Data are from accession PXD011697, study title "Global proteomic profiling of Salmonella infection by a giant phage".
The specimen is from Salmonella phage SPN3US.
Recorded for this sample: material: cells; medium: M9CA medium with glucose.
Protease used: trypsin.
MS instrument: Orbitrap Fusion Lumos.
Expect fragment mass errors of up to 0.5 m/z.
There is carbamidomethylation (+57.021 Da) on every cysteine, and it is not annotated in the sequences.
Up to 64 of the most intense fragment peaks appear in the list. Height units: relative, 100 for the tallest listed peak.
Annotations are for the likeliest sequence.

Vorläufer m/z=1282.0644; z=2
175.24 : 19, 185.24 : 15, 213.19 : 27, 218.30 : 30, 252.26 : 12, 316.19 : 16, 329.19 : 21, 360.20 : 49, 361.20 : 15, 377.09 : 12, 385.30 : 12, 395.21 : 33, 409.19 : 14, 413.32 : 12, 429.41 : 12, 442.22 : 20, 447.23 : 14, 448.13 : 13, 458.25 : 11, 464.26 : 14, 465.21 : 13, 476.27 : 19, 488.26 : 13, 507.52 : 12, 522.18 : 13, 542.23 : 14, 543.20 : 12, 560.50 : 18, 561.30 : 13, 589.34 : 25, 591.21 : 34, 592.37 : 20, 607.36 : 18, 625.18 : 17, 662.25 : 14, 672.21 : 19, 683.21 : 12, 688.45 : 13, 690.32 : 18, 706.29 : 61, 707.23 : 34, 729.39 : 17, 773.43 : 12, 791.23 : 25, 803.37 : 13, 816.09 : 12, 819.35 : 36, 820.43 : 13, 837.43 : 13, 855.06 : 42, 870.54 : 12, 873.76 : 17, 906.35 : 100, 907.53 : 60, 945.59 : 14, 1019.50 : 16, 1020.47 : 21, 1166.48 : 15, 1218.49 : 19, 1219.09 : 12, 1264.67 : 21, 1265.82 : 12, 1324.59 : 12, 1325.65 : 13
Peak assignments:
y8: 906.35
y6: 706.29
y8+i: 907.53
b3: 360.20
y16(2+): 855.06
y7: 819.35
y6+i: 707.23
y5: 591.21
y2: 218.30
b2: 213.19
b5-18: 589.34
y3-18: 329.19
y4: 476.27
b5: 607.36
y9: 1019.50
a2: 185.24
y10: 1166.48
b3+i: 361.20
b4: 447.23
y7+i: 820.43
b7-18: 837.43
y12: 1324.59
y4-18: 458.25
Potential peptides:
* LVM[+15.9949]SCM[+15.9949]TPATDGTFISIDDEEAK	high
Mods: oxidation on M3 and oxidation on M6
Molecular formula: C106H171N25O42S3
Monoisotopic mass: 2562.1176 Da
Precursor mass error: -1.3 ppm
Share of listed intensity explained: 52%
Cleavages seen: 14 of 22
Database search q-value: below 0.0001
Precursor neutral mass: 2562.114 Da
Order taken from the database: L1-V2, M6-T7, P8-D11, G12-T13, A22-K23